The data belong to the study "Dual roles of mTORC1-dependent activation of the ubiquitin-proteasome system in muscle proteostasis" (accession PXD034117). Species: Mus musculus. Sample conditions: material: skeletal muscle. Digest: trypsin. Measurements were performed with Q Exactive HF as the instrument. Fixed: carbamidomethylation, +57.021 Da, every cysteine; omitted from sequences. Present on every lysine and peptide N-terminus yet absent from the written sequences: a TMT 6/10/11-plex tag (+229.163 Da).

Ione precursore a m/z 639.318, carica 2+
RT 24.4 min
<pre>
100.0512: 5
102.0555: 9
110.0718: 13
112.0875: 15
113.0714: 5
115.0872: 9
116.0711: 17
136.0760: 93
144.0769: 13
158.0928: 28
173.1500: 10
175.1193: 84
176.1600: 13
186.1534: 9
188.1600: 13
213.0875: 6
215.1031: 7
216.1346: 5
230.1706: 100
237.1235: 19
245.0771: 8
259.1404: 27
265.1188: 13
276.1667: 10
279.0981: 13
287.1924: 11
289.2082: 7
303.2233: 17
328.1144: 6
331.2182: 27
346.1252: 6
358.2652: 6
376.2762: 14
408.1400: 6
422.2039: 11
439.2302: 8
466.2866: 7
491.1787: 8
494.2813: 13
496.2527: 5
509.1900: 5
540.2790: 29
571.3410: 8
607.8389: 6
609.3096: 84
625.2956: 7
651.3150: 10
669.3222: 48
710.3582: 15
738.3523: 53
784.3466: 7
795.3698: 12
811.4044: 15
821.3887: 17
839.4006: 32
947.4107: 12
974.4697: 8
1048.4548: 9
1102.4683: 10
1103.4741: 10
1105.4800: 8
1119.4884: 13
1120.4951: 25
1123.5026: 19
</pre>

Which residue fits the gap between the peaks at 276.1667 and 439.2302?
The gap is 163.0635, which matches tyrosine (Y), residue mass 163.0633.

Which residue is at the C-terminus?
That is arginine (R).

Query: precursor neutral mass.
The value is 1276.621 Da, the product of (m/z − 1.00728) and 2.

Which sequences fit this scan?
TYDETYTR
Reliability: very strong

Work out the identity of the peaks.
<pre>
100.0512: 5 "n/a"
102.0555: 9 "E immonium"
110.0718: 13 "n/a"
112.0875: 15 "R-17 immonium"
113.0714: 5 "n/a"
115.0872: 9 "n/a"
116.0711: 17 "n/a"
136.0760: 93 "Y immonium"
144.0769: 13 "n/a"
158.0928: 28 "y1-17"
173.1500: 10 "n/a"
175.1193: 84 "y1"
176.1600: 13 "n/a"
186.1534: 9 "n/a"
188.1600: 13 "n/a"
213.0875: 6 "n/a"
215.1031: 7 "n/a"
216.1346: 5 "n/a"
230.1706: 100 "intact tag"
237.1235: 19 "internal-TY-28"
245.0771: 8 "internal-DE"
259.1404: 27 "y2-17"
265.1188: 13 "internal-TY"
276.1667: 10 "y2"
279.0981: 13 "internal-YD"
287.1924: 11 "n/a"
289.2082: 7 "n/a"
303.2233: 17 "a1"
328.1144: 6 "internal-DET-18"
331.2182: 27 "b1"
346.1252: 6 "internal-DET"
358.2652: 6 "n/a"
376.2762: 14 "n/a"
408.1400: 6 "internal-YDE"
422.2039: 11 "y3-17"
439.2302: 8 "y3"
466.2866: 7 "a2"
491.1787: 8 "n/a"
494.2813: 13 "b2"
496.2527: 5 "n/a"
509.1900: 5 "internal-YDET"
540.2790: 29 "y4"
571.3410: 8 "n/a"
607.8389: 6 "n/a"
609.3096: 84 "b3"
625.2956: 7 "n/a"
651.3150: 10 "y5-18"
669.3222: 48 "y5"
710.3582: 15 "a4"
738.3523: 53 "b4"
784.3466: 7 "y6"
795.3698: 12 "n/a"
811.4044: 15 "a5"
821.3887: 17 "b5-18"
839.4006: 32 "b5"
947.4107: 12 "y7"
974.4697: 8 "n/a"
1048.4548: 9 "n/a"
1102.4683: 10 "n/a"
1103.4741: 10 "n/a"
1105.4800: 8 "n/a"
1119.4884: 13 "n/a"
1120.4951: 25 "n/a"
1123.5026: 19 "n/a"
</pre>

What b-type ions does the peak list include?
b1, b2, b3, b4 and b5.

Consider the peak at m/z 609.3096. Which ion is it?
The signal at m/z 609.3096 is annotated b3: the first 3 residues (TYD), charge 1+.

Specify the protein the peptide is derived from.
Protein phosphatase 1 regulatory subunit 12A (Ppp1r12a, Q9DBR7), residues 759 to 766.